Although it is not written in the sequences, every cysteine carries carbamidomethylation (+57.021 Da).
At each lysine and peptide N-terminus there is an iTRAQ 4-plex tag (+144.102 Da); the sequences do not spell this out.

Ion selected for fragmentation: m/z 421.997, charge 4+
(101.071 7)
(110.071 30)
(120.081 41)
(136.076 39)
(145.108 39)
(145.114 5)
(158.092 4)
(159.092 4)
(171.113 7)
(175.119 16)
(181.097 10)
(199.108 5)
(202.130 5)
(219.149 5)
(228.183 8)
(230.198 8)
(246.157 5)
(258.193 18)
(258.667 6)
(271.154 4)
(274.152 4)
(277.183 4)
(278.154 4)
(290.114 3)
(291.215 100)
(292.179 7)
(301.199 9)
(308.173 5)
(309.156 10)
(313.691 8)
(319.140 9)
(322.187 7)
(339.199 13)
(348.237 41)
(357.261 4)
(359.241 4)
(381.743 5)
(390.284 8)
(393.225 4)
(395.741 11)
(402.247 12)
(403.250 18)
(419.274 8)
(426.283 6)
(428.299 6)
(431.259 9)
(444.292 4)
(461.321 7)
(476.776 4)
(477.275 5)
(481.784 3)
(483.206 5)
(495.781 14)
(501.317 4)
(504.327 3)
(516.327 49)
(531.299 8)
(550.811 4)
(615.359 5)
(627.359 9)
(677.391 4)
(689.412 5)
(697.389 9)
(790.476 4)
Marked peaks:
* 291.215 = y1 +K
* 348.237 = y2 +G
* 461.321 = y3 +L
* 677.391 = b3 +MKE
* 339.199 = b3++
* 790.476 = b4 +I
* 395.741 = b4++
* 431.259 = b5++ +A
* 495.781 = b6++ +E
* 531.299 = b7++ +A
* 444.292 = y3-NH3
* 136.076 = Imm-Y
* 145.108 = whole tag
Best hit: MKEIAEAYLGK 99%
Calculated monoisotopic mass: 1683.9595 Da
Source protein: Heat shock cognate 71 kDa protein (Hspa8, P63017)
Protein positions: 127-137
Precursor neutral mass: 1683.959 Da
Order taken from the database: M1-E3

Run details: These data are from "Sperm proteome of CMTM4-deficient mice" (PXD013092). Organism of origin: Mus musculus. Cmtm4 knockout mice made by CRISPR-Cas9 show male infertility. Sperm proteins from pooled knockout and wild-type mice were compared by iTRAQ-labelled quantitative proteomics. The sample: material: sperm; itraq mix: Cmtm4 knockout and wild type. The proteins were cleaved with trypsin. Which instrument? Q Exactive.